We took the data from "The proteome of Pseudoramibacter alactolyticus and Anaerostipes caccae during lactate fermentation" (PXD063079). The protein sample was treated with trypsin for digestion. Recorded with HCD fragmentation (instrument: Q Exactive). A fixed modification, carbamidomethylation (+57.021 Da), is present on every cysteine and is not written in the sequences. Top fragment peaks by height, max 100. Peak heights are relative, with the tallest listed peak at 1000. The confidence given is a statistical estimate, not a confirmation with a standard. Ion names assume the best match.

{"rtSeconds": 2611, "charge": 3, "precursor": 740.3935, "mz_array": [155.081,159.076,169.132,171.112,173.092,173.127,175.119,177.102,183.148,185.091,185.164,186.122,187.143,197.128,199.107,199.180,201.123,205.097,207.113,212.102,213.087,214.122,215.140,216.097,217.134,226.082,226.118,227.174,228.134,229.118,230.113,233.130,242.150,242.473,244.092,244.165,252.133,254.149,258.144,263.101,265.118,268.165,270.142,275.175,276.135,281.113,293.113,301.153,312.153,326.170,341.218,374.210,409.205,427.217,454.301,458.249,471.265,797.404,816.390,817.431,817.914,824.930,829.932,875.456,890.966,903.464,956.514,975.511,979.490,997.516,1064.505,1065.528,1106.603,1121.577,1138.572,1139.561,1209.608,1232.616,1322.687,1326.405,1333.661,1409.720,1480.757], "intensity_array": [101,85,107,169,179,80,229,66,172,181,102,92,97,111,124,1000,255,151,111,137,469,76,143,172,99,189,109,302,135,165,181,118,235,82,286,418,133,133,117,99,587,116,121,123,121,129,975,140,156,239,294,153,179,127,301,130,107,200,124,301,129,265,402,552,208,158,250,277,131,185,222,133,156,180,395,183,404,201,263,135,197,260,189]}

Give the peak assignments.
173.092: y(3)-NH3++, 199.180: a(2), 212.102: AAS-H2O internal, 227.174: b(2), 230.113: AAS internal, 252.133: PTA-H2O internal, 258.144: y(2)-NH3, 270.142: PTA internal, 275.175: y(2), 341.218: b(3), 817.914: y(16)-H2O++, 875.456: y(17)++, 975.511: y(9), 1138.572: y(10), 1209.608: y(11), 1322.687: y(12), 1409.720: y(13), 1480.757: y(14)

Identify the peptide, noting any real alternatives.
  IINEPTAASLAYGLEKDASQK, secure

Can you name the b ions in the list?
b2 and b3.

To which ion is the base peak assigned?
The ion a(2) accounts for m/z 199.180: the first 2 residues (II), charge 1+, minus CO.

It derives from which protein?
Chaperone protein DnaK (dnaK, E6MK02, Pseudoramibacter alactolyticus), residues 145 to 165.